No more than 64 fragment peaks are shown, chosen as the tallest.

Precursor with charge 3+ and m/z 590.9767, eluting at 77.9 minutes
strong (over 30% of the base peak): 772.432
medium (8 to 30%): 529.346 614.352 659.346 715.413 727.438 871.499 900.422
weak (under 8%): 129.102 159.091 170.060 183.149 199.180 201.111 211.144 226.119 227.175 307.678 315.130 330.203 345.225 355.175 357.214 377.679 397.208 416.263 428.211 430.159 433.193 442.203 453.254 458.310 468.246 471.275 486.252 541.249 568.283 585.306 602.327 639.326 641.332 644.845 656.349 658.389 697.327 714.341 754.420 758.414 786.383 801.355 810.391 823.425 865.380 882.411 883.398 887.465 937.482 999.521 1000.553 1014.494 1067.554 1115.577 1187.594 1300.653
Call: LWGKVNADEVGGEALGR (90%)
Modified residues: none | Molecular formula: C77H123N23O25 | Theoretical neutral mass: 1769.9060 Da | Precursor mass error: +1.3 ppm | Matched intensity: 13% | Observed mass: 1769.908 Da | Peptide ends: one end was not made by the enzyme
Fragment ions: 159.091 is imm(W); 345.225 is y3; 416.263 is y4; 585.306 is b11^2+; 602.327 is y6; 641.332 is y7-H2O; 659.346 is y7; 758.414 is y8; 887.465 is y9

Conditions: This one is from Mus musculus. The sample: strain: CBB6F1; material: mandible (dentary); genotype: wild type; treatment: post-mortem at 21 °C; time: 24 h post-mortem. Enzymatic digestion was performed using trypsin. Measurements were performed with Q Exactive as the instrument.